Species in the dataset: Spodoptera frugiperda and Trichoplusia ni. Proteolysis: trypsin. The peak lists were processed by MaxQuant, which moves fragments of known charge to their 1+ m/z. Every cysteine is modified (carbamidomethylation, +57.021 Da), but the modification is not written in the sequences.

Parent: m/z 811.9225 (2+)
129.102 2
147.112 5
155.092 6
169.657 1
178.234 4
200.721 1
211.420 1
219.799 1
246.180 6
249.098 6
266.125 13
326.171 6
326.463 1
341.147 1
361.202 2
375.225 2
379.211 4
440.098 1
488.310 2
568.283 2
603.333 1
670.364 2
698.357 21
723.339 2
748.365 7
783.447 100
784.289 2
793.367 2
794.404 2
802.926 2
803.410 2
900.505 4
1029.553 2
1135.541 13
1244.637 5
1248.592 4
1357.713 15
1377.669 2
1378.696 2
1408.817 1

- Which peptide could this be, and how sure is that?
  HQLSQESPIDIEVK
Confidence in the match: 99%
Other candidates: none

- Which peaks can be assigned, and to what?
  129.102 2 y1-H2O
147.112 5 y1
155.092 6 ?
169.657 1 ?
178.234 4 ?
200.721 1 ?
211.420 1 ?
219.799 1 ?
246.180 6 y2
249.098 6 b2-NH3
266.125 13 b2
326.171 6 int PID
326.463 1 ?
341.147 1 ?
361.202 2 b3-H2O
375.225 2 y3
379.211 4 b3
440.098 1 ?
488.310 2 y4
568.283 2 b10^2+
603.333 1 y5
670.364 2 y12-H2O^2+
698.357 21 ?
723.339 2 b6
748.365 7 ?
783.447 100 ?
784.289 2 ?
793.367 2 ?
794.404 2 ?
802.926 2 precursor-H2O^2+
803.410 2 precursor-NH3^2+
900.505 4 y8
1029.553 2 y9
1135.541 13 b10
1244.637 5 y11
1248.592 4 ?
1357.713 15 y12
1377.669 2 b12
1378.696 2 ?
1408.817 1 ?

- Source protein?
  Geminin (LOC113498846, A0A7E5W2R0, Trichoplusia ni), residues 39 to 52.

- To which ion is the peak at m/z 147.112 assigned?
  Assignment for m/z 147.112: y1, i.e. the last residue (K), charge 1+.

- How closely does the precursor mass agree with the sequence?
  theoretical_mz=811.9229; error=-0.4 ppm.

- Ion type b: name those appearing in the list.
  b2, b3, b6, b10 and b12.